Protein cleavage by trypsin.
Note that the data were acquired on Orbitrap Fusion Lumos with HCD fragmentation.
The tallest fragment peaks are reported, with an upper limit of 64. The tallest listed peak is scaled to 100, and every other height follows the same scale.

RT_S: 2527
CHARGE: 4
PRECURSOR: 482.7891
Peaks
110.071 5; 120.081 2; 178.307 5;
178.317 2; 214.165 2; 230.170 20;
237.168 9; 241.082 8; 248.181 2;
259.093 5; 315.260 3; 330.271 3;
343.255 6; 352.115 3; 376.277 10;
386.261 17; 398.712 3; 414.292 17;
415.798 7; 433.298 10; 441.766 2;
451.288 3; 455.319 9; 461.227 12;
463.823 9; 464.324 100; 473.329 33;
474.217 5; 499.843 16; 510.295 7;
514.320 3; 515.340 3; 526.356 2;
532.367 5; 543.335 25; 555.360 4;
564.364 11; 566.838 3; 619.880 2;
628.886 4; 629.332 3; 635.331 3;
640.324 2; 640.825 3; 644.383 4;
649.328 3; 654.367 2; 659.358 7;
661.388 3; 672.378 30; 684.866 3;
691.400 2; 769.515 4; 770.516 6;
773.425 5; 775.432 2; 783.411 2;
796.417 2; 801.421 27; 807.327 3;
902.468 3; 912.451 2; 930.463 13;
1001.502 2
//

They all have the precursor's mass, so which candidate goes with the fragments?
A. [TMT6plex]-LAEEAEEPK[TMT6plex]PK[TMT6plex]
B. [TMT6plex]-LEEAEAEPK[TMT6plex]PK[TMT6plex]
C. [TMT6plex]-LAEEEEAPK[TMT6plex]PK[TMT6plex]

[TMT6plex]-LAEEEEAPK[TMT6plex]PK[TMT6plex], option C. Number of matched b and y ions: 11 for A, 11 for B and 15 for C.

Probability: 0.99
Fragment assignments: tag ion at 230.170, y2^2+ at 237.168, internal EE-18 at 241.082, internal EE at 259.093, a1 at 315.260, b1 at 343.255, y1 at 376.277, b2 at 414.292, y3^2+ at 415.798, y2-18 at 455.319, y4^2+ at 464.324, y2 at 473.329, y5^2+ at 499.843, a3 at 515.340, internal APK[TMT6plex] at 526.356, b3 at 543.335, y6-18^2+ at 555.360, y6^2+ at 564.364, y7-18^2+ at 619.880, y7^2+ at 628.886, a4 at 644.383, b4-18 at 654.367, b4 at 672.378, a5 at 773.425, b5-18 at 783.411, b5 at 801.421, a6 at 902.468, b6-18 at 912.451, b6 at 930.463, b7 at 1001.502